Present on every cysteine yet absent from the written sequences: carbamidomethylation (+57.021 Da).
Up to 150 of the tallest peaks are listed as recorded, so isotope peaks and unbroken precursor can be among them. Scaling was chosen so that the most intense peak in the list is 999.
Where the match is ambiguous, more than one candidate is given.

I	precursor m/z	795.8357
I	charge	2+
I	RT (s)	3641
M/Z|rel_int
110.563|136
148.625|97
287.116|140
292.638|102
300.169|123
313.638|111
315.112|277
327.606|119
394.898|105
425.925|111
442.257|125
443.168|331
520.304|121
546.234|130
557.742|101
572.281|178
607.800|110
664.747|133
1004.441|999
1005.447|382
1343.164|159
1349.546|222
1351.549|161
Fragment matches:
572.28,y4+
1004.44,y8+
1349.55,y11+ +GCQ
557.74,y9-H2O++
315.11,internal-PGC
443.17,internal-PGCQ
1005.45,y8+ M+1
Call: GSPGCQPGYDFYSR, 60%
Precursor neutral mass: 1589.657 Da

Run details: Taxon: Sparus aurata. The sample: material: liver; trial: net handling; time: 45 days. The digesting enzyme was trypsin. MS/MS acquired on Q Exactive.